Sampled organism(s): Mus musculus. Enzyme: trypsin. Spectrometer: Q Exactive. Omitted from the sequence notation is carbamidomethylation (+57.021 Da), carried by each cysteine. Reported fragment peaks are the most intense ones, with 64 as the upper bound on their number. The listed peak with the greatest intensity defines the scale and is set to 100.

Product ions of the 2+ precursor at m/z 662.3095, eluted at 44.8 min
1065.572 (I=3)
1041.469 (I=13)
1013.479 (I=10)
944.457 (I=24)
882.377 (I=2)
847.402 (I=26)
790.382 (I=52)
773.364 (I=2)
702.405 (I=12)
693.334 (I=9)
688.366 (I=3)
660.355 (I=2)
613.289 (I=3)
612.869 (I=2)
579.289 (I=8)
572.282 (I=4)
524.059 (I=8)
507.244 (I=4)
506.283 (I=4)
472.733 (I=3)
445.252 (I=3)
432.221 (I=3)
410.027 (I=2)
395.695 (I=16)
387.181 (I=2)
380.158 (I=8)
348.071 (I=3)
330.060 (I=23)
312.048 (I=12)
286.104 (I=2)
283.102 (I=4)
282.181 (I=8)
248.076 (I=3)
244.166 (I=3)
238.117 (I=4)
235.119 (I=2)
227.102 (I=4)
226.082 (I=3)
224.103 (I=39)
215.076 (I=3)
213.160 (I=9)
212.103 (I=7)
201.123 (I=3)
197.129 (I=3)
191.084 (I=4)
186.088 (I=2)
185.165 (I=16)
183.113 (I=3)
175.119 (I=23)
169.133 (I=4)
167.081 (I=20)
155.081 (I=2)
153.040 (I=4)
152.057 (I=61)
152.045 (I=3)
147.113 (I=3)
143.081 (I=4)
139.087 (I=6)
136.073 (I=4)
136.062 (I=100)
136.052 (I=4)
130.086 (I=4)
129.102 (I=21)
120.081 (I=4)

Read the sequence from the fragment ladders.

The precursor appears at m/z 662.3095 with charge 2+; its neutral mass is 1322.604 Da.

For the y series, read from the C-terminus and start from water plus a proton (19.018):
y1 175.119: +156.101 = R
y3 432.221: +257.102 = a gap (could be A + W, or C(+57.02) + P, or E + Q, in either order)
y4 579.289: +147.068 = F
y5 693.334: +114.045 = N
y6 790.382: +97.048 = P
y7 847.402: +57.020 = G
y8 944.457: +97.055 = P
MH+ exceeds the last y ion by 379.15, corresponding to a gap, not read here

With a proton (1.007) as the starting point, the b ladder from the N-terminus reads:
b2 213.160: +212.153 = a gap (could be L/I + V, in either order)
b3 380.158: +166.998 = S(+79.97)

Result: (212.153 Da)S(+79.97)PGPNF(257.102 Da)R, incomplete where a mass is shown.

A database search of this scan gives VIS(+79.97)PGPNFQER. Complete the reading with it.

212.153 = VI (calculated 212.152)
257.102 = QE (calculated 257.101)
The whole peptide comes to 1322.602 Da, against 1322.604 measured.

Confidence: confident
Ion assignments: 120.081 -> F immonium, 175.119 -> y1, 185.165 -> a2, 213.160 -> b2, 282.181 -> b3-H3PO4, 380.158 -> b3, 387.181 -> y6-NH3^2, 395.695 -> y6^2, 432.221 -> y3, 472.733 -> y8^2, 507.244 -> y9-H3PO4^2, 579.289 -> y4, 693.334 -> y5, 773.364 -> y6-NH3, 790.382 -> y6, 847.402 -> y7, 944.457 -> y8, 1013.479 -> y9-H3PO4